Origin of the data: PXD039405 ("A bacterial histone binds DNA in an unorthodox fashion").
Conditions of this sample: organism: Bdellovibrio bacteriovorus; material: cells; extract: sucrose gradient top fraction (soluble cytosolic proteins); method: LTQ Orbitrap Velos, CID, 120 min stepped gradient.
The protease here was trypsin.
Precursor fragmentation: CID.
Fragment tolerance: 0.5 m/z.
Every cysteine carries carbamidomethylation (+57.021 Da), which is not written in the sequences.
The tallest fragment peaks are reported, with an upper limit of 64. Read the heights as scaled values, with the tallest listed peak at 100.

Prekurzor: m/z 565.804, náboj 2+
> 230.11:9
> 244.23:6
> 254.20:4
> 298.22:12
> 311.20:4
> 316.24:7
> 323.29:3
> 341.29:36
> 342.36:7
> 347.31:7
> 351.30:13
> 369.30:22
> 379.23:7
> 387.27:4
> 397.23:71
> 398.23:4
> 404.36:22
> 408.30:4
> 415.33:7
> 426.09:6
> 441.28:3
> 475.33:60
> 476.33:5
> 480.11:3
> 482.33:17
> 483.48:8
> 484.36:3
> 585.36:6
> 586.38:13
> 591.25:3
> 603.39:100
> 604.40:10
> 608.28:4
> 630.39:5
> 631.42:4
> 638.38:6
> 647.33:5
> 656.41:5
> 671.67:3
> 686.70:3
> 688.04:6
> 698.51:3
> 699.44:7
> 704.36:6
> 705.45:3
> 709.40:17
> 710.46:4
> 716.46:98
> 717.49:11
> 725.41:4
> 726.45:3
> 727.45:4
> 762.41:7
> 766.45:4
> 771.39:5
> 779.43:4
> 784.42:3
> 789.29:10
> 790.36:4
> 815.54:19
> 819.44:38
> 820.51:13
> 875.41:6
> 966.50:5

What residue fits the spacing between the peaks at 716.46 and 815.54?
The gap amounts to 99.08; the matching residue is valine (V) at residue mass 99.07.

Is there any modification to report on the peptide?
Modifications to report: none.

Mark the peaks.
347.31 = y3+, 404.36 = y4+, 475.33 = y5+, 603.39 = y6+, 716.46 = y7+, 815.54 = y8+, 408.30 = y8++, 316.24 = b3+, 415.33 = b4+, 656.41 = b6+, 727.45 = b7+, 784.42 = b8+, 585.36 = y6-H2O+, 586.38 = y6-NH3+, 698.51 = y7-H2O+, 298.22 = b3-H2O+, 397.23 = b4-H2O+, 638.38 = b6-H2O+, 709.40 = b7-H2O+, 766.45 = b8-H2O+, 966.50 = b10-H2O+, 476.33 = y5+ isotope, 604.40 = y6+ isotope, 717.49 = y7+ isotope

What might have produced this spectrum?
EGEVLQAGSLK
Assignment confidence: high
Also possible: none close

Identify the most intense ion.
m/z 603.39 represents y6+, namely the last 6 residues (QAGSLK), charge 1+.

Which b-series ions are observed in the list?
b3, b4, b6, b7 and b8.

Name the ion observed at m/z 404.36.
The ion y4+ accounts for m/z 404.36: the last 4 residues (GSLK), charge 1+.

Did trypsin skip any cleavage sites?
The peptide contains none.